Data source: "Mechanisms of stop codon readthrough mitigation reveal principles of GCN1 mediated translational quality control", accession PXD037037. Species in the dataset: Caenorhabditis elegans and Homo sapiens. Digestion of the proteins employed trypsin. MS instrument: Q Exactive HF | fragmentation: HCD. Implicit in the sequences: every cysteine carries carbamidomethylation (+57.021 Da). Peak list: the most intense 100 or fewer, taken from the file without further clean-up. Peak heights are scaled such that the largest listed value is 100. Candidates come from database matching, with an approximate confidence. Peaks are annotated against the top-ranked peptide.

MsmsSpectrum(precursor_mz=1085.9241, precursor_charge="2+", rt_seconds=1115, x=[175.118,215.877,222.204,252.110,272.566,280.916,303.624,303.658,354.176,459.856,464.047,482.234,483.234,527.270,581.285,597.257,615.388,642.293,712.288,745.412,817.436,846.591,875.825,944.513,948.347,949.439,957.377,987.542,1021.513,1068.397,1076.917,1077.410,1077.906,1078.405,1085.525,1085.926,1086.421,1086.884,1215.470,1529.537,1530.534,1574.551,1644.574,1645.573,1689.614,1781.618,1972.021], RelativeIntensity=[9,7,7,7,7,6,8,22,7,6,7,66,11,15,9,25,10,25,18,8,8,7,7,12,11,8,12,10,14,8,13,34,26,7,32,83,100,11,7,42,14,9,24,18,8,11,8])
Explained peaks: 175.118 = y(1) +R, 482.234 = y(4) +YGS, 597.257 = y(5) +D, 712.288 = y(6) +D, 1529.537 = y(13), 1644.574 = y(14) +D, 1781.618 = y(15) +H, 948.347 = y(16)++ +N, 527.270 = b(4), 642.293 = b(5) +D, 1215.470 = b(10), 1574.551 = b(13) +EDD, 1689.614 = b(14) +D, 1076.917 = parent-H2O++, 1077.410 = parent-NH3++, 1085.926 = parent++, 483.234 = y(4) isotope, 1077.906 = parent-NH3++ isotope, 1078.405 = parent-NH3++ 2nd isotope, 1086.421 = parent++ isotope, 1530.534 = y(13) isotope, 1645.573 = y(14) isotope
Interpretation: KFNHDGEEEEEDDDYGSR
Match probability: 0.99
PTMs: none; Intensity explained: 70%; Cleavages seen: 9 of 17; From protein: Zinc finger CCCH domain-containing protein 14 (ZC3H14, Q6PJT7); Residues: 307-324; Protein's organism: Homo sapiens; Order not fixed by the main ion series: K1-F2, G6-E10, E11-D12, Y15-S17